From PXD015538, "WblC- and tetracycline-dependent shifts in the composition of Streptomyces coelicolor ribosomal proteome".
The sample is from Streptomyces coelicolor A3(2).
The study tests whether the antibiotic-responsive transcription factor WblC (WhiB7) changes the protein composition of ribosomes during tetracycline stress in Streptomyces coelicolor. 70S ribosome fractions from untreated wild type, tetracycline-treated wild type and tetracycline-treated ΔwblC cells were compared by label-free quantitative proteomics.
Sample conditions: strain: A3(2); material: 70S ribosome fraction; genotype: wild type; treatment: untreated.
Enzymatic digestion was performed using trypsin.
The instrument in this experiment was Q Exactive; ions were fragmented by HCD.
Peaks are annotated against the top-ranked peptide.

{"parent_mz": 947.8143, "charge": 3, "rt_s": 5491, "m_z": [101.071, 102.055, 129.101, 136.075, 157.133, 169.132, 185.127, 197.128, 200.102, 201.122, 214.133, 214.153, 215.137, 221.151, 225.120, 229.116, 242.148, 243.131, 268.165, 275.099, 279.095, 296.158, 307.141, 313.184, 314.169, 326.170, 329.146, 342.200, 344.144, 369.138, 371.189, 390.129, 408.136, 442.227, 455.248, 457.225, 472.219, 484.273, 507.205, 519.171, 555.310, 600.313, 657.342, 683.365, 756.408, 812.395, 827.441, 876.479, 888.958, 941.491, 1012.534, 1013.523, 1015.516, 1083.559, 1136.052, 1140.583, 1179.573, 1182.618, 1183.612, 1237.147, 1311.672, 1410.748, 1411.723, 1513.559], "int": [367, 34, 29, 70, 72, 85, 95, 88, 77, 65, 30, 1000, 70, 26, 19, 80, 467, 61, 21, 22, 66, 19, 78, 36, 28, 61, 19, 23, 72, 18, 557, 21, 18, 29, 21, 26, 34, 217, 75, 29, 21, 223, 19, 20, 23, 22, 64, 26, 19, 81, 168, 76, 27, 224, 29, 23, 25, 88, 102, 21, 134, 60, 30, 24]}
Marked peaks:
101.071 → a1
102.055 → immonium E
129.101 → y1-H2O
136.075 → immonium Y
157.133 → int(LA-CO)
169.132 → int(PV-CO)
185.127 → int(LA)
197.128 → int(PV)
200.102 → int(AQ)
201.122 → int(DL-CO)
214.153 → a2
215.137 → int(LE-CO)
225.120 → int(LE-H2O)
229.116 → int(DL)
242.148 → b2
243.131 → int(LE)
279.095 → int(YD)
296.158 → int(ELA-H2O)
307.141 → y2
313.184 → int(LAQ)
314.169 → int(ELA)
342.200 → int(LDL)
344.144 → int(DLD)
371.189 → b3
390.129 → int(EYD-H2O)
408.136 → int(EYD)
442.227 → int(ELAQ)
457.225 → int(DLDL)
484.273 → b4
507.205 → int(YDLD)
555.310 → b5
600.313 → y5
683.365 → b6
756.408 → y6
812.395 → b7
827.441 → y7
876.479 → y16^2
941.491 → y8
1012.534 → y9
1015.516 → y18^2
1083.559 → y10
1179.573 → y21^2
1182.618 → y11
1183.612 → y11+i
1311.672 → y12
1410.748 → y13
ID: (+57.02)-ALELAQEYDLDLVEVAANARPPVC(+57.02)K
P(correct): 0.70
Next best: anything else 0.30